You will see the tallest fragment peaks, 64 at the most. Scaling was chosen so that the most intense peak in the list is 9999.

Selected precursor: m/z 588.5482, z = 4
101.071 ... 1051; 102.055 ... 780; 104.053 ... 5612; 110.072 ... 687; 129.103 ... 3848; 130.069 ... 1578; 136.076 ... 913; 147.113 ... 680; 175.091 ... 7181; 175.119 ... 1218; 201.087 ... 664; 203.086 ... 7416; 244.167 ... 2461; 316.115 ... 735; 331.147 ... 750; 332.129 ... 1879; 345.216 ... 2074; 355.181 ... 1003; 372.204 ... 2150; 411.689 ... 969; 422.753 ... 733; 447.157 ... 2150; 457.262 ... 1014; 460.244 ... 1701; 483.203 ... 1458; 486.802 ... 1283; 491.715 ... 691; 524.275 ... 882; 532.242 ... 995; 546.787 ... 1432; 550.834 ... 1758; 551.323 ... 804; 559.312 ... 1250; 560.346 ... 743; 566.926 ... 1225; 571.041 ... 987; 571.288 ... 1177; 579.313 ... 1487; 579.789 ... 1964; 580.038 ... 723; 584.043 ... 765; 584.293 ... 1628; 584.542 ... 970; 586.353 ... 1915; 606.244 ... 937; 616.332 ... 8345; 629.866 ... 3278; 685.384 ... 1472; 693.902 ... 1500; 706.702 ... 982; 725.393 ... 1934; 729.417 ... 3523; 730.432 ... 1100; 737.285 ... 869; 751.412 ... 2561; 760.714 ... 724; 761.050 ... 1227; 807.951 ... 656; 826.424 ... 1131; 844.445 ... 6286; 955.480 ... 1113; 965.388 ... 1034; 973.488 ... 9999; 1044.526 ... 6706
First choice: AYD[Dehydrated]HHMLDQSAQKIVETARR [0.85]
Modifications: dehydration on D3
Chemical formula: C100H159N33O31S
Calculated monoisotopic mass: 2350.1600 Da
Cleavages seen: 12 of 19
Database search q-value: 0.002
Source protein: Small ribosomal subunit protein uS10 (rpsJ, A0A1M6G7F8)
Precursor neutral mass: 2350.164 Da
Assignments: 175.119 y1, 422.753 y7++, 486.802 y8++, 550.834 y9++, 586.353 y10++, 629.866 y11++, 693.902 y12++, 751.412 y13++, 807.951 y14++, 760.714 y19+++, 332.129 b3, 606.244 b5, 737.285 b6, 965.388 b8, 483.203 b8++, 685.384 y12-NH3++, 584.043 prec-H2O++++, 584.293 prec-NH3++++, 101.071 imm(Q), 102.055 imm(E), 104.053 imm(M), 110.072 imm(H), 136.076 imm(Y), 584.542 prec-NH3++++ isotope, 761.050 y19+++ isotope

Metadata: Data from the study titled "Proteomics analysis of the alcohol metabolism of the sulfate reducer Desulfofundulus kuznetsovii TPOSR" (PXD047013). Sampled organism(s): Desulfofundulus sp. TPOSR. Conditions of this sample: strain: TPOSR (DSM 110707); genome: GCF_011393055.1; material: cells; treatment: lactate (20 mM) as electron donor; time: mid-exponential phase. Digest: trypsin. The spectra come from Orbitrap Exploris 480, and fragmentation was by HCD.